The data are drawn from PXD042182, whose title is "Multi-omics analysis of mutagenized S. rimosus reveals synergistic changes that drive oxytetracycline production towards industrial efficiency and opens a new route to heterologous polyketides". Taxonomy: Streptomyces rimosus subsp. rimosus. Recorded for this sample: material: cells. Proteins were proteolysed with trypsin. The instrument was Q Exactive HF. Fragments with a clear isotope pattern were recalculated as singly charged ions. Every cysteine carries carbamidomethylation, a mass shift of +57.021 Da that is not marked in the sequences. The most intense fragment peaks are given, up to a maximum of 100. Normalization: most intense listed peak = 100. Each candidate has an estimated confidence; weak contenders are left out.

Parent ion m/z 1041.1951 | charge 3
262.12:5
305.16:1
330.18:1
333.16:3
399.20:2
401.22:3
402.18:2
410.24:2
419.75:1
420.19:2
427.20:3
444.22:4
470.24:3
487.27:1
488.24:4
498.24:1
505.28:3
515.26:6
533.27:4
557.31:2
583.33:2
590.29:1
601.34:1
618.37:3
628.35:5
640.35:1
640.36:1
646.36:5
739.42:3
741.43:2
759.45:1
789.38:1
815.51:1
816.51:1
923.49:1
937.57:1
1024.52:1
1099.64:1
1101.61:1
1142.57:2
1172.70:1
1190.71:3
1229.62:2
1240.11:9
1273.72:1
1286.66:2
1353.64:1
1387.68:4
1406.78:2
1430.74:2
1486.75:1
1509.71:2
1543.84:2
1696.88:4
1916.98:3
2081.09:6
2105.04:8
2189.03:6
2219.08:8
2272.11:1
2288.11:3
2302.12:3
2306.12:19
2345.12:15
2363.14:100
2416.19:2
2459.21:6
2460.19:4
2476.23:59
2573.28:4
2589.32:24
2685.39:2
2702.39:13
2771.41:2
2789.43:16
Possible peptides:
1. GGFASLLLGSNGMACAAHSEGPVVVVPRPDR (99%)
Formula: C134H217N41O41S2 | Calculated monoisotopic mass: 3120.5597 Da | Precursor mass error: +1.2 ppm | Bonds covered: 18 of 30 | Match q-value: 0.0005 | From protein: Universal stress protein (SRIMR7_28480, A0ABY3Z7H1) | Residues: 110-140 | Residues the ladder does not order: G1-F3, A14-A17, S19-E20, G21-V23, P27-R31
Interpreted peaks: {"b3": 262.12, "a4": 305.16, "b4": 333.16, "b5-H2O": 402.18, "y7^2": 419.75, "b5": 420.19, "b6-H2O": 515.26, "b6": 533.27, "b7-H2O": 628.35, "y5": 640.35, "b7": 646.36, "y6": 739.42, "b8-H2O": 741.43, "b8": 759.45, "y8": 937.57, "y19^2": 1024.52, "y11-H2O": 1172.70, "y11": 1190.71, "y24-H2O^2": 1229.62, "y13": 1406.78, "y28^2": 1430.74, "y14": 1543.84, "y18": 1916.98, "y20": 2105.04, "y21": 2219.08, "y22-H2O": 2288.11, "y22": 2306.12, "y23-H2O": 2345.12, "y23": 2363.14, "y24-NH3": 2459.21, "y24": 2476.23, "y25": 2589.32, "y26-NH3": 2685.39, "y26": 2702.39, "y27-H2O": 2771.41, "y27": 2789.43}